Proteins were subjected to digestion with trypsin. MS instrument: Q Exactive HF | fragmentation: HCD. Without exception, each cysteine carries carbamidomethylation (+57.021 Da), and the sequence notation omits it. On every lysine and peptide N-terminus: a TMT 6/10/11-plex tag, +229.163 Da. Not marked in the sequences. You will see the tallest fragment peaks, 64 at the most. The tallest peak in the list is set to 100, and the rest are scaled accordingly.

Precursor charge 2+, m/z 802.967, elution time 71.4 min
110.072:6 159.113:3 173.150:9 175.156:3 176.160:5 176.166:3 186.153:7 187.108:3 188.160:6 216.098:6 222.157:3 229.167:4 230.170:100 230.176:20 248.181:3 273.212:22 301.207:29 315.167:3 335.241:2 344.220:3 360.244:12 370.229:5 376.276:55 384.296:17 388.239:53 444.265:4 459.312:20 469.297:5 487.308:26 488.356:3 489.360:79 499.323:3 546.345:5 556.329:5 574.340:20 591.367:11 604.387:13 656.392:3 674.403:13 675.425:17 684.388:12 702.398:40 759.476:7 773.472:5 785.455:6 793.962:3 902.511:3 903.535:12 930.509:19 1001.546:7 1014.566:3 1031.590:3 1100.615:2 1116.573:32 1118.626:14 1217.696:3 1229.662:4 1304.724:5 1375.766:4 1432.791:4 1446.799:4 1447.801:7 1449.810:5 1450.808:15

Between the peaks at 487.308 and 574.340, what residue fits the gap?
Taking the difference yields 87.032, in agreement with serine (S), residue mass 87.032.

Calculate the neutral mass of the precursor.
Applying (m/z − 1.00728) × 2 yields 1603.919 Da.

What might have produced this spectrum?
ASVSQVEADLK 0.99

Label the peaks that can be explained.
- internal SV-CO, 159.113
- internal SV, 187.108
- internal SQ, 216.098
- intact tag, 230.170
- a1, 273.212
- b1, 301.207
- internal VSQ, 315.167
- a2, 360.244
- b2-H2O, 370.229
- y1, 376.276
- b2, 388.239
- a3, 459.312
- b3-H2O, 469.297
- b3, 487.308
- y2, 489.360
- a4, 546.345
- b4-H2O, 556.329
- b4, 574.340
- y3, 604.387
- a5, 674.403
- y4, 675.425
- b5-H2O, 684.388
- b5, 702.398
- prec-H2O++, 793.962
- a7, 902.511
- y6, 903.535
- b7, 930.509
- b8, 1001.546
- y7-NH3, 1014.566
- y7, 1031.590
- y8-H2O, 1100.615
- b9, 1116.573
- y8, 1118.626
- y9, 1217.696
- b10, 1229.662
- y10, 1304.724

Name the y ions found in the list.
y1, y2, y3, y4, y6, y7, y8, y9 and y10.

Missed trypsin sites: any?
The peptide contains none.